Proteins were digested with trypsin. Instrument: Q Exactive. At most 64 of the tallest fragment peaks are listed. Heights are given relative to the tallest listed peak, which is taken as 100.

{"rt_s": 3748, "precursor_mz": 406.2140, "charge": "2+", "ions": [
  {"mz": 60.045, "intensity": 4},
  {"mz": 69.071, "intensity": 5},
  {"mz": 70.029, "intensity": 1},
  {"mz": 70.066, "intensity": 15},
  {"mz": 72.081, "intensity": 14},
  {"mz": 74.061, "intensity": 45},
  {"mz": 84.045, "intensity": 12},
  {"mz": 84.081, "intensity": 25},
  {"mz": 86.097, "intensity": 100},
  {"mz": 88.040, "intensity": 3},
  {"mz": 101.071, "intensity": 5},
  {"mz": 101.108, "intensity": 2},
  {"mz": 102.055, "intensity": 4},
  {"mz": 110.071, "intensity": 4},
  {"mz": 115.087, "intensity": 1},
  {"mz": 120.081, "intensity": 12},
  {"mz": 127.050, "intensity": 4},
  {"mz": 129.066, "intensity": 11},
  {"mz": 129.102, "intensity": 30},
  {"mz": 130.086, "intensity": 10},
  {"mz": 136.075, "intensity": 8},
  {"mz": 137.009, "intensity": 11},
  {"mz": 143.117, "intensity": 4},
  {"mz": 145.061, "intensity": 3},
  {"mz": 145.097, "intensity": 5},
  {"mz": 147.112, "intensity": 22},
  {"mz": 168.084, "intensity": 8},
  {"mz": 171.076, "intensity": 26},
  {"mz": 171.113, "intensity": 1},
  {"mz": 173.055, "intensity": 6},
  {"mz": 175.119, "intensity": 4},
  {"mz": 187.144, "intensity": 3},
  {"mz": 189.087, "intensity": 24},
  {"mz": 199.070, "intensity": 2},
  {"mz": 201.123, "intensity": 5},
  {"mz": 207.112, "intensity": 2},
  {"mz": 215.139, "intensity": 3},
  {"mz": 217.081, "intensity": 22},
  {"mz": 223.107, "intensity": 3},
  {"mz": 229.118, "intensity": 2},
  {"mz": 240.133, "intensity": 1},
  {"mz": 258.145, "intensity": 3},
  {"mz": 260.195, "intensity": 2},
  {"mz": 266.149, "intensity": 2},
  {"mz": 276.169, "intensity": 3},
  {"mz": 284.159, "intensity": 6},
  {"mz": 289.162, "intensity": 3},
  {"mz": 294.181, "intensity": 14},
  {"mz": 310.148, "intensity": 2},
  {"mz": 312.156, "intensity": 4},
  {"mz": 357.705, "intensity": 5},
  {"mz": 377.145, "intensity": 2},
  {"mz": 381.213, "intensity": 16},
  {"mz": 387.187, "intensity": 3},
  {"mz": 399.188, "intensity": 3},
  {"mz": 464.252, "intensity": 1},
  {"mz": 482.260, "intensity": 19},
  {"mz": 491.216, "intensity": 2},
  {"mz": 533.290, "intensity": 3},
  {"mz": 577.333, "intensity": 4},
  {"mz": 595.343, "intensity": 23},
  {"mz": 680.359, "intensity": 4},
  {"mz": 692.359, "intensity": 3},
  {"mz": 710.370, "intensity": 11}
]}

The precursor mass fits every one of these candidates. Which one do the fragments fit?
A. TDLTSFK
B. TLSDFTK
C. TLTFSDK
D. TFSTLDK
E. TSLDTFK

Pick A, TDLTSFK. A count of matched b and y ions gives 7 for A, 3 for B, 3 for C, 2 for D and 4 for E.

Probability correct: 99%
Peaks accounted for:
- imm. S, 60.045
- a1, 74.061
- imm. K-NH3, 84.081
- imm. L/I, 86.097
- imm. D, 88.040
- imm. K, 101.108
- imm. F, 120.081
- y1-H2O, 129.102
- y1-NH3, 130.086
- y1, 147.112
- LT-CO internal, 187.144
- a2, 189.087
- b2-H2O, 199.070
- DL-CO internal, 201.123
- LT internal, 215.139
- b2, 217.081
- DL internal, 229.118
- y2-H2O, 276.169
- y2, 294.181
- b3-H2O, 312.156
- y3, 381.213
- y4-H2O, 464.252
- y4, 482.260
- y5-H2O, 577.333
- y5, 595.343
- y6-H2O, 692.359
- y6, 710.370